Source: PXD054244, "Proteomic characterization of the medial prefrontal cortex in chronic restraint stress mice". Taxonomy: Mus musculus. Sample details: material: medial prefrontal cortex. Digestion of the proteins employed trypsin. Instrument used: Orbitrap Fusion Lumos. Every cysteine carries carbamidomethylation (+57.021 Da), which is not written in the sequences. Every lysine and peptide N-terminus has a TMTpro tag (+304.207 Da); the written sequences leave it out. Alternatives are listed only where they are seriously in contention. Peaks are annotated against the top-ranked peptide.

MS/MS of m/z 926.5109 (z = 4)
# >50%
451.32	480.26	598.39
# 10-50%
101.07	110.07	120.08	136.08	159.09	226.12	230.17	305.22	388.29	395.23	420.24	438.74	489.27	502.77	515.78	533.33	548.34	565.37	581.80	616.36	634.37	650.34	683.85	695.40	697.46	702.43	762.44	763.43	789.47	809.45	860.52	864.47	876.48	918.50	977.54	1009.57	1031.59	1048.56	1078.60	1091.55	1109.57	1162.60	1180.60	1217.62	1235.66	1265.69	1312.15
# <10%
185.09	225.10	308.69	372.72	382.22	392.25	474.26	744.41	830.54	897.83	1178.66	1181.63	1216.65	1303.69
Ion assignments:
* 451.32 = y1
* 598.39 = y2
* 697.46 = y3
* 860.52 = y4
* 420.24 = b1
* 533.33 = b2
* 634.37 = b3
* 762.44 = b4
* 876.48 = b5
* 977.54 = b6
* 1048.56 = b7
* 1078.60 = b14^2
* 616.36 = b3-18
* 744.41 = b4-18
* 1216.65 = b9-18
* 1217.62 = b9-17
* 392.25 = a1
* 695.40 = int(FKD)
* 809.45 = int(NFKD)
* 101.07 = Q immonium
* 120.08 = F immonium
* 136.08 = Y immonium
* 305.22 = intact tag
Sequence: DLTQNTAVSINFKDPQFAEDYVFK
Estimated confidence: 0.90
Other possibilities: none
Formula: C151[13C]21H263N33[15N]6O50
Monoisotopic mass: 3701.9763 Da
Protein match: 5'-3' exoribonuclease 2 (Xrn2, Q9DBR1)
Position in protein: 744-767
Protein's organism: Mus musculus
Residues whose order the peaks leave open: V8-D14, P15-D20
Probable second peptide in the scan: SEEITTGSAWFSFLESHNK, 3+, precursor 926.81. Ions: y2 565.37, b3 650.34, y3 702.43, b5 864.47, y5 918.50, y6 1031.59, b8 1109.57, b9 1180.60, y8 1265.69